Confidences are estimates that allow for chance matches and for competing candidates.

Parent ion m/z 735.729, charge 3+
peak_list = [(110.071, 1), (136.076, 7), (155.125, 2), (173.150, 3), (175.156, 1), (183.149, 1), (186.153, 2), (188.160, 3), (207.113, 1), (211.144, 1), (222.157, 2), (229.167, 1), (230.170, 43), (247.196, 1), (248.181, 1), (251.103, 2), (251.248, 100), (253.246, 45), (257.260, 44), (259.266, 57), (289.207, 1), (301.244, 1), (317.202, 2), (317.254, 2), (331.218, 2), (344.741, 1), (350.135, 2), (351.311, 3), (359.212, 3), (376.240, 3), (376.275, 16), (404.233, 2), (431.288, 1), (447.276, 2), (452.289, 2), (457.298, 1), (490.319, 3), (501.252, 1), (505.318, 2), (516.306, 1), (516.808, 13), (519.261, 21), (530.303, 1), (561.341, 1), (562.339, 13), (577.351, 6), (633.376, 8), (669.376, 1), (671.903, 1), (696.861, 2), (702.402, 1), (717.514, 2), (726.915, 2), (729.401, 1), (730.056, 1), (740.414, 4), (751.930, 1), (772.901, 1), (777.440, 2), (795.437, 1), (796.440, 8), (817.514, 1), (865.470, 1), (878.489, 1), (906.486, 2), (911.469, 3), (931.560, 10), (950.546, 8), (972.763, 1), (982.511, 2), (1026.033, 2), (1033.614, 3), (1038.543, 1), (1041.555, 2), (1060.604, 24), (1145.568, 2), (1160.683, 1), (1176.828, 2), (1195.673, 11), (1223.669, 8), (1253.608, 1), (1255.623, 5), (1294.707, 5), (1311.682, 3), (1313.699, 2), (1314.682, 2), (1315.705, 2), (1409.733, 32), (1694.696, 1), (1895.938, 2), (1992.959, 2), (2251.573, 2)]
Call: [TMT6plex]-EK[TMT6plex]TNEYADYAGEK[TMT6plex]
Estimated probability: 0.99
Formula: C89[13C]12H156N19[15N]3O32 | Monoisotopic mass: 2204.1570 Da | Intensity explained: 34% | Bond coverage: 11 of 12 | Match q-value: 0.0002 | From protein: Late embryogenesis abundant protein ECP63-like domain-containing protein (KIW84_062107, A0A9D5A5D8) | Residues: 177-189 | Precursor neutral mass: 2204.165 Da | Order not shown by the fragments: K2-T3
Peaks accounted for:
| m/z | ion |
|---|---|
| 230.170 | cleaved tag |
| 1409.733 | b8 |
| 1060.604 | b5 |
| 376.275 | y1 |
| 562.339 | y3 |
| 1195.673 | a6 |
| 931.560 | b4 |
| 796.440 | y5 |
| 633.376 | y4 |
| 1223.669 | b6 |
| 136.076 | Y immonium |
| 1294.707 | b7 |
| 911.469 | y6 |
| 359.212 | b1 |
| 331.218 | a1 |
| 505.318 | y2 |
| 696.861 | b8-NH3++ |
| 350.135 | int YAD |
| 982.511 | y7 |
| 1145.568 | y8 |
| 817.514 | b3 |
| 730.056 | precursor-NH3+++ |
| 702.402 | int K[TMT6plex]TNE |

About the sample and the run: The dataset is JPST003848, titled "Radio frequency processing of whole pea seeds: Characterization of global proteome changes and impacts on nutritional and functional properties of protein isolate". Species: Lathyrus oleraceus subsp. oleraceus. Sample details: material: seed protein isolate. Digest: trypsin. MS instrument: Q Exactive.